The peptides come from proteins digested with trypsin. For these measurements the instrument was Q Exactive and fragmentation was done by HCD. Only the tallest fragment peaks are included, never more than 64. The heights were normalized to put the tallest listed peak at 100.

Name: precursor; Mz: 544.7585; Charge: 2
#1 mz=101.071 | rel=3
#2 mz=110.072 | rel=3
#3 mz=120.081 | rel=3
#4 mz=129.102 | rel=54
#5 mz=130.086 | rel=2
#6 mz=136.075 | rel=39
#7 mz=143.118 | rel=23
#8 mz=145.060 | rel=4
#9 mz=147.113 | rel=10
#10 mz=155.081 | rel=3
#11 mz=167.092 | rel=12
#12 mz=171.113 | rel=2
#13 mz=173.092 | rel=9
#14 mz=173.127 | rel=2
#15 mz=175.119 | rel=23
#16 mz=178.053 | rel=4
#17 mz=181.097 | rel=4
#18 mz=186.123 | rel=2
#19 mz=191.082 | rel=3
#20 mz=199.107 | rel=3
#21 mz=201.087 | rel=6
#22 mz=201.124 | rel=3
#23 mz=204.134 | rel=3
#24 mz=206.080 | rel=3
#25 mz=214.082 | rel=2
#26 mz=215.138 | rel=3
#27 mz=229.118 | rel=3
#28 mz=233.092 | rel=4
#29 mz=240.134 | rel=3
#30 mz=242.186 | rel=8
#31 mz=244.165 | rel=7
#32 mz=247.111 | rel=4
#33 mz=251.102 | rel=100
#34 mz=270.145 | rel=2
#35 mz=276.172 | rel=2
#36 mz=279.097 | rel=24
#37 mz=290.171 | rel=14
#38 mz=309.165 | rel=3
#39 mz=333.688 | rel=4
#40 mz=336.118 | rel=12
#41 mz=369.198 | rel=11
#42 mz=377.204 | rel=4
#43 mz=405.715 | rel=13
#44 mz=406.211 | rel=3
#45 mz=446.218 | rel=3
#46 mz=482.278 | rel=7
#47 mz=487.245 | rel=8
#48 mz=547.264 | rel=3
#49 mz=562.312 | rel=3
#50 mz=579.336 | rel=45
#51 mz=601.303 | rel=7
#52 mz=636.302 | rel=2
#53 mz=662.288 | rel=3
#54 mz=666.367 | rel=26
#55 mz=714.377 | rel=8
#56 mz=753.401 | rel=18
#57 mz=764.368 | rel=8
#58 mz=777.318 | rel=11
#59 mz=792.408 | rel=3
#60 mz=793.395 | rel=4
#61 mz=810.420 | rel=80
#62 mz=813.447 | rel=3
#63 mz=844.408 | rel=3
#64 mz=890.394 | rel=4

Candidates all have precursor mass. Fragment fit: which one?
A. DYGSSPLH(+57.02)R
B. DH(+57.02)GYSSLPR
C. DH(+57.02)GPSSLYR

Best fit: A

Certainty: fairly high
Peak annotations: 175.119 y1, 369.198 y2, 482.278 y3, 579.336 y4, 290.171 y4^2, 666.367 y5, 333.688 y5^2, 753.401 y6, 377.204 y6^2, 810.420 y7, 405.715 y7^2, 487.245 y8^2, 279.097 b2, 336.118 b3, 562.312 y4-17, 792.408 y7-18, 793.395 y7-17, 251.102 a2, 145.060 internal GS, 110.072 H immonium, 136.075 Y immonium